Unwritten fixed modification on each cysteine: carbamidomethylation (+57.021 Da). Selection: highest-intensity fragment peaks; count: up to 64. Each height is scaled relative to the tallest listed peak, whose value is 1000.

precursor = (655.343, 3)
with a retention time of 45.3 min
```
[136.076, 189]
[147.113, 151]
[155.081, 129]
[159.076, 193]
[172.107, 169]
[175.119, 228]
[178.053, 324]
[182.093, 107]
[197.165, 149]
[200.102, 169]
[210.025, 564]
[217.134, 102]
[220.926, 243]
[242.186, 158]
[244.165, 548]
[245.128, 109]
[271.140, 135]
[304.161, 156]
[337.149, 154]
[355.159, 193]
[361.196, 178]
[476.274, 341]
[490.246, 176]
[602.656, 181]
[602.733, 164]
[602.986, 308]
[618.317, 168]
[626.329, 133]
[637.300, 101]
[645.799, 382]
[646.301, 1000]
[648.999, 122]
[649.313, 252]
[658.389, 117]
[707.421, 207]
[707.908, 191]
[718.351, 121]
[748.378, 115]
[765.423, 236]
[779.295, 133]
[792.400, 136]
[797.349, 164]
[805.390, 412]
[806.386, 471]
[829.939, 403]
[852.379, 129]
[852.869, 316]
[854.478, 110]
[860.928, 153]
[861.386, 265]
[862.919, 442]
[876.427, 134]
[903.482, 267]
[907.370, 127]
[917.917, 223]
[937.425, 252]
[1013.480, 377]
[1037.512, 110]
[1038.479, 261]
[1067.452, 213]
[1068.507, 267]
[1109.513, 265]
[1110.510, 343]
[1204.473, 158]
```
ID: SAFEDGLRHPFIVNHPK (99%)
Mods: none | Formula: C90H134N26O24 | Monoisotopic mass: 1963.0064 Da | Bond coverage: 12 of 16 | Protein: Double-stranded RNA-specific adenosine deaminase (ADAR, P55265) | Position in protein: 1089-1105 | Taxon: Homo sapiens | Measured neutral mass: 1963.007 Da | Specificity: one end was not made by the enzyme | Order not shown by the fragments: G6-R8, I12-N14
Marked peaks: 244.17 y2, 829.94 y14^2, 1013.48 b9, 476.27 y8^2, 602.99 y15^3 isotope, 903.48 y15^2, 765.42 y13^2, 707.42 y6, 159.08 b2, 707.91 y12^2, 602.66 y15^3, 860.93 b15^2, 147.11 y1, 792.40 b14^2, 876.43 b8, 626.33 y16^3, 854.48 y7

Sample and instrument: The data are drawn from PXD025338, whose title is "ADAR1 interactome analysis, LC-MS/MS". The sample was sourced from Homo sapiens. Conditions of this sample: strain: HEK-293T; material: cells. The peptides result from digestion with trypsin. Fragment spectra were generated by HCD and measured on Q Exactive.